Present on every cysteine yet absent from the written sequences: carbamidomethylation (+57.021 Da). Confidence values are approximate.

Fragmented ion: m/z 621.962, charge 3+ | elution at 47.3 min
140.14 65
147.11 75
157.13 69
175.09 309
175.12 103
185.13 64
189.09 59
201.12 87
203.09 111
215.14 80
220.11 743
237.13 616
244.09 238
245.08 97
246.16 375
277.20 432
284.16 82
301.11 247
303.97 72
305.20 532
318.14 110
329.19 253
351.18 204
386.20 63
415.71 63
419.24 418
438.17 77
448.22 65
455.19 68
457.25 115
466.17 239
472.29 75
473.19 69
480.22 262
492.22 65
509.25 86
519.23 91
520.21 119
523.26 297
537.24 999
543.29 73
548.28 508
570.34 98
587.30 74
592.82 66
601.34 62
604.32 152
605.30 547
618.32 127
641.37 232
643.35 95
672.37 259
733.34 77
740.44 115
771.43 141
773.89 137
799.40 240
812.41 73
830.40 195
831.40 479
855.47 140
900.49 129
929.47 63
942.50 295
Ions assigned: 175.12 -> y(1), 246.16 -> y(2), 448.22 -> y(4), 618.32 -> y(6), 733.34 -> y(7), 830.40 -> y(8), 415.71 -> y(8)(2+), 929.47 -> y(9), 543.29 -> y(10)(2+), 592.82 -> y(11)(2+), 643.35 -> y(12)(2+), 773.89 -> y(14)(2+), 831.40 -> y(15)(2+), 203.09 -> b(2), 799.40 -> y(15)-CH4SO(2+), 175.09 -> a(2)
Candidate sequences:
  AMDNM[+15.9949]TVRVPDAVSDAR, probability 99%
Modifications: oxidation on M5
Chemical formula: C74H126N24O28S2
Matched intensity: 21%
Cleavages seen: 12 of 16
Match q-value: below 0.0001
Protein match: Adrenodoxin, mitochondrial (FDX1, P00257)
Species: Bos taurus
Probably co-isolated: EDVEVAESPLR [z=2] - 245.08 -> b(2), 472.29 -> y(4), 473.19 -> b(4), 672.37 -> y(6), 771.43 -> y(7), 900.49 -> y(8)

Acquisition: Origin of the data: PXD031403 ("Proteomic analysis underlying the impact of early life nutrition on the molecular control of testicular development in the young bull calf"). The sample was prepared from Bos taurus. Enzyme used for proteolysis: trypsin. Instrument and fragmentation method: Q Exactive, HCD.